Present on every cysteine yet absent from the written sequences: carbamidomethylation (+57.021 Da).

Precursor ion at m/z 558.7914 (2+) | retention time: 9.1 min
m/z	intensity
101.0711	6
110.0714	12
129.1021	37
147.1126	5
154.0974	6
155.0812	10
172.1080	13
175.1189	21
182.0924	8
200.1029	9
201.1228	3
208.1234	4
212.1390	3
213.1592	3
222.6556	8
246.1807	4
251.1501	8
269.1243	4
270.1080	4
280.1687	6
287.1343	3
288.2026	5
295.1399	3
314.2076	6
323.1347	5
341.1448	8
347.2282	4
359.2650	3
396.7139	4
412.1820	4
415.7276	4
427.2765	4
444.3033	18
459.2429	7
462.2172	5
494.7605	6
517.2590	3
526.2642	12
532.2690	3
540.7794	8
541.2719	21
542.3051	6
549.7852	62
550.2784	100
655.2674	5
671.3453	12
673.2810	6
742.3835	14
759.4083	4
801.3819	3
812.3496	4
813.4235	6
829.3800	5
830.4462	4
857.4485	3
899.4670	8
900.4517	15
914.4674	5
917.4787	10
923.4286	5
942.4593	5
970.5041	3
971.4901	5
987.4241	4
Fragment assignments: 101.07 -> a1; 172.11 -> a2; 175.12 -> y1; 182.09 -> b2-H2O; 200.10 -> b2; 269.12 -> b3-H2O; 270.11 -> b3-NH3; 287.13 -> b3; 288.20 -> y2; 341.14 -> b4-NH3; 412.18 -> b5-NH3; 415.73 -> y7++; 427.28 -> y3-NH3; 444.30 -> y3; 459.24 -> y8++; 494.76 -> y9++; 542.31 -> y4-NH3; 549.79 -> parent-H2O++; 550.28 -> parent-NH3++; 655.27 -> b7-H2O; 671.35 -> y5-NH3; 673.28 -> b7; 742.38 -> y6-NH3; 759.41 -> y6; 801.38 -> a8; 812.35 -> b8-NH3; 813.42 -> y7-NH3; 829.38 -> b8; 830.45 -> y7; 899.47 -> y8-H2O; 900.45 -> y8-NH3; 914.47 -> a9; 917.48 -> y8; 942.46 -> b9; 970.50 -> y9-H2O; 971.49 -> y9-NH3
Ranked matches:
- QASAAEDRIR, probability 99%
Modified residues: none
Formula: C44H77N17O17
Mass error: -0.1 ppm
Intensity explained: 67%
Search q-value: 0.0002
Protein: Lamin-B2 (LMNB2, Q03252)
Protein's organism: Homo sapiens
Observed mass: 1115.568 Da

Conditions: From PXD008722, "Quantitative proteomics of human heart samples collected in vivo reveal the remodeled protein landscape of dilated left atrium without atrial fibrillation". Organism(s): Homo sapiens. Experimental condition: material: right atrium biopsy; clinical group: mitral valve regurgitation; fraction: 6. Cleaved with trypsin. Acquisition: HCD on Q Exactive.